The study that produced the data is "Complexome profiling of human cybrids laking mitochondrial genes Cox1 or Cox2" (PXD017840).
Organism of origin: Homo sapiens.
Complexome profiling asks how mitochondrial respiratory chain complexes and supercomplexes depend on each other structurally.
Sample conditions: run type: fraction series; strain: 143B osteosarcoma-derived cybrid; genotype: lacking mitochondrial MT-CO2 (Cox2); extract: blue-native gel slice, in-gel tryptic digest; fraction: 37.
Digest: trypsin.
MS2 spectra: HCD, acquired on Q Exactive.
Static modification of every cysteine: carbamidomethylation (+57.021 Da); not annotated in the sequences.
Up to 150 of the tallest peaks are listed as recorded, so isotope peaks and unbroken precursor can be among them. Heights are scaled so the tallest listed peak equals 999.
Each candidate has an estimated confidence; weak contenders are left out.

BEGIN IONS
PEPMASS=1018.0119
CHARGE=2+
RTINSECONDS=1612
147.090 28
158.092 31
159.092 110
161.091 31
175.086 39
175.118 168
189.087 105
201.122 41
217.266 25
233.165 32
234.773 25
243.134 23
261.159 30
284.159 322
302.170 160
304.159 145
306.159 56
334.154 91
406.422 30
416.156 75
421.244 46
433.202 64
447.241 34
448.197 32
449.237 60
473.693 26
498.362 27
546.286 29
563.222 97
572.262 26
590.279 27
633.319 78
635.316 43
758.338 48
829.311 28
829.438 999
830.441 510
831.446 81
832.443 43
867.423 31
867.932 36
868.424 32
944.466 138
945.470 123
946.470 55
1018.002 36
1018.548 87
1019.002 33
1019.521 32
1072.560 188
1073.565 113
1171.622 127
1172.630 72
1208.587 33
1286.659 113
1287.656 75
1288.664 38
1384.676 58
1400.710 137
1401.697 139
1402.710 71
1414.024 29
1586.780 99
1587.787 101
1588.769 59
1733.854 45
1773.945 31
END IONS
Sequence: TSIFWNDVKDPVSIEER
Estimated confidence: confident, 99%
Molecular formula: C91H139N23O30 | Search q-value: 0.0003 | Organism: Homo sapiens | Residues whose order the peaks leave open: T1-S2, P11-V12
Labelled peaks: y7 (829.438), y7 isotope (830.441), b3-H2O (284.159), y9 (1072.560), y1 (175.118), b3 (302.170), y2 (304.159), y8 (944.466), y12 (1400.710), y10 (1171.622), y8 isotope (945.470), y9 isotope (1073.565), y11 (1286.659), imm. W (159.092), b2 (189.087), y13 isotope (1587.787), y13 (1586.780), internal FWND (563.222), internal FW (334.154), y7 2nd isotope (831.446), y5 (633.319), internal WND (416.156), y11 isotope (1287.656), y10 isotope (1172.630), y3 (433.202), b4 (449.237), b12-H2O (1384.676), internal FW-CO (306.159), y8 2nd isotope (946.470), a4 (421.244), y14 (1733.854), b5 (635.316), y7 3rd isotope (832.443), internal SI (201.122), y11 2nd isotope (1288.664), y14^2 isotope (867.932), p^2 (1018.002), internal IFW (447.241), internal IF-CO (233.165), internal FWN (448.197), a2 (161.091), y1-NH3 (158.092), y14^2 (867.423), internal IF (261.159), y4 (546.286), internal IE (243.134)